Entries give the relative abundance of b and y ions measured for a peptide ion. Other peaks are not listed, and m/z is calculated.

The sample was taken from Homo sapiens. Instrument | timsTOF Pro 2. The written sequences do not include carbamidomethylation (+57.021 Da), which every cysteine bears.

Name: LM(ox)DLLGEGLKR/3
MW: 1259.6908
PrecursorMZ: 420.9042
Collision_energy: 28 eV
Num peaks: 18
261.127 234 b2
301.685 531 y5²⁺
303.214 414 y2
330.195 999 y6²⁺
376.154 453 b3
386.737 570 y7²⁺
416.298 156 y3
443.279 302 y8²⁺
473.319 385 y4
489.238 297 b4
574.311 590 y10²⁺
602.322 166 b5
602.362 214 y5
659.383 799 y6
772.468 517 y7
845.407 205 b8
885.552 307 y8
1000.579 336 y9

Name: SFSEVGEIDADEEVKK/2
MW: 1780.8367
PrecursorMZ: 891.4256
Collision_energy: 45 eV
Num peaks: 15
451.182 641 b4
503.319 325 y4
550.251 999 b5
607.272 358 b6
632.361 341 y5
736.315 516 b7
747.388 425 y6
818.425 833 y7
933.452 391 y8
1035.463 533 b10
1046.536 283 y9
1232.600 641 y11
1331.669 266 y12
1460.712 383 y13
1507.643 575 b14

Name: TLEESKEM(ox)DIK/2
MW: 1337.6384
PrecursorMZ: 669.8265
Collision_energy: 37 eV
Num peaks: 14
215.139 999 b2
473.224 682 b4
522.259 528 y4
560.256 423 b5
651.302 528 y5
688.351 355 b6
779.397 970 y6
817.394 797 b7
866.429 211 y7
964.429 192 b8
995.471 490 y8
1079.456 605 b9
1124.514 692 y9
1192.540 173 b10

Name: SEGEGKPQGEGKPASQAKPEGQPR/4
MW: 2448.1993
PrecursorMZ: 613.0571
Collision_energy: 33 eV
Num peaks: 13
505.773 687 y9²⁺
549.289 847 y10²⁺
586.294 703 y5
633.333 951 y12²⁺
683.347 679 y6
811.442 376 y7
813.374 296 b8
818.924 304 y16²⁺
882.479 567 y8
931.479 999 y18²⁺
932.463 400 b19²⁺
999.438 360 b10
1352.644 408 b14

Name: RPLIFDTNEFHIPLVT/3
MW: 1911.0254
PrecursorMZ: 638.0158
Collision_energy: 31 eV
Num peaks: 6
367.245 948 b3
685.846 493 b11²⁺
742.388 784 b12²⁺
847.457 961 b14²⁺
896.991 999 b15²⁺
1370.685 619 b11

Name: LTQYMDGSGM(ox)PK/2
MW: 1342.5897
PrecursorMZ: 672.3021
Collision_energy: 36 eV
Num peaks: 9
343.198 810 b3
535.254 716 y5
592.276 702 y6
637.301 405 b5
707.303 580 y7
838.343 797 y8
1001.407 837 y9
1129.465 635 y10
1230.513 999 y11

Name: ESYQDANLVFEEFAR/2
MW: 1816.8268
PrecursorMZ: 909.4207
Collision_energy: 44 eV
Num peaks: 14
508.204 491 b4
522.267 475 y4
623.231 419 b5
651.310 500 y5
798.378 685 y6
808.311 185 b7
897.446 790 y7
921.395 395 b8
1010.531 459 y8
1020.463 999 b9
1124.573 491 y9
1195.611 886 y10
1310.638 354 y11
1438.696 411 y12

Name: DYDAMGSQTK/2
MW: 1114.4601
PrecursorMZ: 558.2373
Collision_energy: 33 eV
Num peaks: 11
248.160 371 y2
279.098 388 b2
376.219 652 y3
394.124 487 b3
463.251 570 y4
465.162 999 b4
520.273 537 y5
651.313 883 y6
722.350 908 y7
837.377 759 y8
969.362 339 b9

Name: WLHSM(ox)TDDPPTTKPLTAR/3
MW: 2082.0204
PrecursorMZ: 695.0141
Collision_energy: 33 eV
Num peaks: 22
437.230 275 b3
444.269 275 y8²⁺
492.795 555 y9²⁺
524.262 247 b4
541.322 999 y10²⁺
550.229 151 b9²⁺
557.341 399 y5
598.835 312 y11²⁺
671.297 302 b5
685.436 463 y6
706.873 408 y13²⁺
786.483 270 y7
823.906 394 y15²⁺
887.372 500 b7
887.531 257 y8
892.436 321 y16²⁺
954.962 376 b17²⁺
984.584 362 y9
1002.399 582 b8
1081.636 128 y10
1099.451 211 b9
1196.663 50 y11

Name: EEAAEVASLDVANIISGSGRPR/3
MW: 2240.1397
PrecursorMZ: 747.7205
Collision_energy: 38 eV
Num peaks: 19
259.092 478 b2
272.172 363 y2
330.130 393 b3
401.167 452 b4
530.209 350 b5
564.318 307 y11²⁺
613.852 491 y12²⁺
629.278 230 b6
671.365 504 y13²⁺
716.380 295 y7
727.907 260 y14²⁺
771.423 320 y15²⁺
806.942 999 y16²⁺
856.476 487 y17²⁺
920.997 521 y18²⁺
956.516 508 y19²⁺
992.035 380 y20²⁺
1127.628 265 y11
1341.723 81 y13

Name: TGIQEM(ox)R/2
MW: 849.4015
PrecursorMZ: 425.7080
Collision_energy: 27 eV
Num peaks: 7
272.160 228 b3
400.219 283 b4
451.197 268 y3
529.262 187 b5
579.255 999 y4
692.340 367 y5
749.361 320 y6

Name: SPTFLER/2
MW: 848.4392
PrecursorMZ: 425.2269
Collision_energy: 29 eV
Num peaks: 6
304.162 182 y2
417.246 95 y3
564.314 182 y4
665.362 999 y5
675.335 137 b6
762.414 130 y6

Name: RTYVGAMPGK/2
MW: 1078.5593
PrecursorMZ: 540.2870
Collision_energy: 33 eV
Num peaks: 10
301.187 528 y3
432.228 305 y4
503.265 249 y5
520.288 331 b4
560.286 253 y6
577.309 175 b5
648.346 484 b6
659.354 253 y7
779.387 999 b7
933.461 314 b9